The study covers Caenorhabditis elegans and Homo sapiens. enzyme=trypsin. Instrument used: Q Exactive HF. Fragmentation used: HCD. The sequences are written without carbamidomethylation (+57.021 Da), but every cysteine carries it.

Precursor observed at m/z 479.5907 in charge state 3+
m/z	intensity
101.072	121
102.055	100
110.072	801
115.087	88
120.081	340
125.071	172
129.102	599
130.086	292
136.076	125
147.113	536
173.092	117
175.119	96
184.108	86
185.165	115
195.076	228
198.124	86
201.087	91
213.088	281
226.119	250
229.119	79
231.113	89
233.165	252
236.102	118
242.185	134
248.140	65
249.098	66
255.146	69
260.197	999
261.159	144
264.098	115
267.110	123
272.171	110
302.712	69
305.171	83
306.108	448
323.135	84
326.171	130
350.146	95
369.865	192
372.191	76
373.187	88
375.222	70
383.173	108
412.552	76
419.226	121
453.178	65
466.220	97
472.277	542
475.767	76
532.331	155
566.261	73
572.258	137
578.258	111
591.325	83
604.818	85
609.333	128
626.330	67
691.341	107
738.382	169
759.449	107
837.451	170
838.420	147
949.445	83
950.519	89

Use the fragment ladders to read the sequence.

The precursor ion (m/z 479.5907, charge 3+) has a neutral mass of 1435.750 Da.

Start at 19.018 (water plus a proton) and follow the y series from the C-terminus:
y1 147.113: +128.095 = K
y2 260.197: +113.084 = L/I
y3 375.222: +115.025 = D
y4 472.277: +97.055 = P
y5 609.333: +137.056 = H
y6 738.382: +129.049 = E
y7 837.451: +99.069 = V
y8 950.519: +113.068 = L/I
Taking the last y ion from MH+ leaves 486.24 = an unread stretch

Partial sequence: {486.24}LVEHPDLK. Read L as L or I.

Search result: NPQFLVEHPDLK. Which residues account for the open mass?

Gap 486.24 -> NPQF (486.223)
Total: 1435.746 Da calculated, 1435.750 Da from the precursor.

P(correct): 99%
Fragment ions:
y1	147.113
y2	260.197
y3	375.222
y4	472.277
y5	609.333
y5^2	305.171
y6	738.382
y7	837.451
y7^2	419.226
y8	950.519
y8^2	475.767
y1-18	129.102
y1-17	130.086
y2-18	242.185
y5-18	591.325
y10-17^2	604.818
b2-17	195.076
b3-17	323.135
a2	184.108
internal PQ-28	198.124
internal PD	213.088
internal PQ	226.119
internal VE	229.119
internal FL-28	233.165
internal EH-18	249.098
internal FL	261.159
internal EH	267.110
internal PDL	326.171
internal HPD	350.146
internal PQF	373.187
Imm-Q	101.072
Imm-E	102.055
Imm-H	110.072
Imm-F	120.081